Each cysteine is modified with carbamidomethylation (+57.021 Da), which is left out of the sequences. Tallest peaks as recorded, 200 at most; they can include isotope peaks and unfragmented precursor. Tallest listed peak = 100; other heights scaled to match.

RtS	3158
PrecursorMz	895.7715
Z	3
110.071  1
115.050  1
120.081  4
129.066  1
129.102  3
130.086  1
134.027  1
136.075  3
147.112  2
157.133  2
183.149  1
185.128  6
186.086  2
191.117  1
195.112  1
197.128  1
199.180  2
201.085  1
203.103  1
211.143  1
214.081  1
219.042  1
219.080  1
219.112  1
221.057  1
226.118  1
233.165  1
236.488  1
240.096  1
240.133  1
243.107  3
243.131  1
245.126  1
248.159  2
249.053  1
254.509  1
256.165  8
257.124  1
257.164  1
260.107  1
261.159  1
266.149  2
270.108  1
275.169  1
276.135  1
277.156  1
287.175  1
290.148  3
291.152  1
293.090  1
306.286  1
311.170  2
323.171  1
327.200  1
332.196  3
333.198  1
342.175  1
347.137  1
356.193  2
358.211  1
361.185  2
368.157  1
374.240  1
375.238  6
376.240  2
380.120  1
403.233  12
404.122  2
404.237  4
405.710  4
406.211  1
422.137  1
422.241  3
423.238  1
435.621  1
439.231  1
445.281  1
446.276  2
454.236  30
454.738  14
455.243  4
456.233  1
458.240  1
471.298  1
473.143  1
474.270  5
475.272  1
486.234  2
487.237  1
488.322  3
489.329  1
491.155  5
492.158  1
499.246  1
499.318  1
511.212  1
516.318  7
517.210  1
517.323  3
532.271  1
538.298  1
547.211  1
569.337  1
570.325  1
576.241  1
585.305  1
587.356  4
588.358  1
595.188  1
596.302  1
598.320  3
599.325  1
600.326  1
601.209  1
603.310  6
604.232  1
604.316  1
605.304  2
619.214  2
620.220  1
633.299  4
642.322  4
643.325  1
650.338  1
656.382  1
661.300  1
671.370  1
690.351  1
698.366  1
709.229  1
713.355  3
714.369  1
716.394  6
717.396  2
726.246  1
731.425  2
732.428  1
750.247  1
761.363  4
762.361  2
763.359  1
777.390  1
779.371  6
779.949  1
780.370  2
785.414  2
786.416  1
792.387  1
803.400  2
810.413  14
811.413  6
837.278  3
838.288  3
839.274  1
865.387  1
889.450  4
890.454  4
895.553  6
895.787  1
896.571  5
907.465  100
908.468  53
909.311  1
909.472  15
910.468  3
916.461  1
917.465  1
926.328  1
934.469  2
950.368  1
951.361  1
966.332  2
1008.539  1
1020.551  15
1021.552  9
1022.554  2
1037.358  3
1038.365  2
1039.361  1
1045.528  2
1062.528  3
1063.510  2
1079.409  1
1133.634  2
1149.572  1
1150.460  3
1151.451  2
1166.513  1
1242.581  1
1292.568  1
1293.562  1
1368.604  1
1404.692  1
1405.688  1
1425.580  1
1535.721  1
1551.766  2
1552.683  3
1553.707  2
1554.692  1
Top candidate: IAAFIAESMQ(deam)SCGGQIIPPAGYFQK (50%); else IAAFIAESMQSCGGQ(deam)IIPPAGYFQK (45%)
Localization is not certain.
Source protein: Ethanolamine-phosphate phospho-lyase (ETNPPL, Q8TBG4)
Protein positions: 207-231
Protein's organism: Homo sapiens
Precursor neutral mass: 2684.293 Da
Ions assigned (top candidate): int. GG at 115.050 | Imm-F at 120.081 | int. AG at 129.066 | y1-H2O at 129.102 | y1-NH3 at 130.086 | Imm-Y at 136.075 | y1 at 147.112 | a2 at 157.133 | int. IP-CO at 183.149 | b2 at 185.128 | int. GQ at 186.086 | int. AF-CO at 191.117 | int. PP at 195.112 | int. AE at 201.085 | int. IP at 211.143 | int. SM at 219.080 | int. AF at 219.112 | int. PAG at 226.118 | int. FI-CO at 233.165 | int. GGQ at 243.107 | b3 at 256.165 | int. FI at 261.159 | int. PPA at 266.149 | y2 at 275.169 | int. FQ at 276.135 | int. AAF at 290.148 | int. AAF M+1 at 291.152 | int. PPAG at 323.171 | int. AFI at 332.196 | int. AFI M+1 at 333.198 | int. GGQI at 356.193 | int. GYF at 368.157 | a4 at 375.238 | a4 M+1 at 376.240 | b4 at 403.233 | b4 M+1 at 404.237 | y7++ at 405.710 | y7++ M+1 at 406.211 | y3 at 422.241 | y8++ at 454.236 | y8++ M+1 at 454.738 | y8++ M+2 at 455.243 | int. PPAGY at 486.234 | int. PPAGY M+1 at 487.237 | a5 at 488.322 | a5 M+1 at 489.329 | b5 at 516.318 | b5 M+1 at 517.323 | y4 at 585.305 | b6 at 587.356 | b6 M+1 at 588.358 | int. PPAGYF at 633.299 | y5 at 642.322 | y5 M+1 at 643.325 | y6 at 713.355 | b7 at 716.394 | b7 M+1 at 717.396 | b8-H2O at 785.414 | b8-H2O M+1 at 786.416 | y7 at 810.413 | y7 M+1 at 811.413 | y8 at 907.465 | y8 M+1 at 908.468 | y8 M+2 at 909.472 | y8 M+3 at 910.468 | b9-H2O at 916.461 | b9-H2O M+1 at 917.465 | b9 at 934.469 | y9 at 1020.551 | y9 M+1 at 1021.552 | y9 M+2 at 1022.554 | b10 at 1063.510 | y10 at 1133.634 | y23-NH3++ at 1242.581 | b12-H2O at 1292.568 | b12-H2O M+1 at 1293.562 | b15 at 1552.683

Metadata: This sample is of Homo sapiens origin. Enzyme: trypsin. The peptide ions were fragmented by HCD.